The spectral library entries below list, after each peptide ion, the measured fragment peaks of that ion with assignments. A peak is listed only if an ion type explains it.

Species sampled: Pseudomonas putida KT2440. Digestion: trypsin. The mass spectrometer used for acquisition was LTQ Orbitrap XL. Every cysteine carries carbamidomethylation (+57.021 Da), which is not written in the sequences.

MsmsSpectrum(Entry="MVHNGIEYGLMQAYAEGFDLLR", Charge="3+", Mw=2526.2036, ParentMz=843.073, data=[(175.119,6,"y1"),(260.106,14,"internal MQ"),(401.287,19,"y3"),(720.401,77,"y6"),(781.371,11,"b7"),(849.446,65,"y7"),(920.483,100,"y8"),(1001.444,40,"b9"),(1083.547,99,"y9"),(1114.531,60,"b10"),(1154.583,59,"y10"),(1245.580,11,"b11"),(1282.645,21,"y11")])
Match probability: 99%